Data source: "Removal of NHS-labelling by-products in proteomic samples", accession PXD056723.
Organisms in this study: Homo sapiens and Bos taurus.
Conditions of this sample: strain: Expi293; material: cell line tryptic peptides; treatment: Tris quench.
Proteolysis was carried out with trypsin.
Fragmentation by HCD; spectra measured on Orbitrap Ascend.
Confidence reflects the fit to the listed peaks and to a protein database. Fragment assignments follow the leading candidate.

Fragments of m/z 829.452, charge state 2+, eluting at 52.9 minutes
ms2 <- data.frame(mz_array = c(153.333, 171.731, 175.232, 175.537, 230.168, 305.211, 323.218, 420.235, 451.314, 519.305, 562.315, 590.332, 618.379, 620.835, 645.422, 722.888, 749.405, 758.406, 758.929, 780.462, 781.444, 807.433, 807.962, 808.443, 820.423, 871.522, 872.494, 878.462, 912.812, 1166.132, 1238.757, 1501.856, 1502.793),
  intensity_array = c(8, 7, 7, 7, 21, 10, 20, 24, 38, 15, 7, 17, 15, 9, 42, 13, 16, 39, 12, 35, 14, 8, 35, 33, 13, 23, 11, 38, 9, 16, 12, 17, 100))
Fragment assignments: 451.314: y1 +K(tmtpro) | 780.462: y4 +PTM | 420.235: b1 +(tmtpro)-D | 519.305: b2 +V | 618.379: b3 +V | 749.405: b4 +M | 878.462: b5 +E | 305.211: tag ion
Rank 1: (tmtpro)-DVVMEPTMK(tmtpro)
Probability correct: 0.99
Lower-ranked matches: -
Calculated mass: 1656.9076 Da
Share of listed intensity explained: 28%
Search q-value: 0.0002
Order not shown by the fragments: P6-M8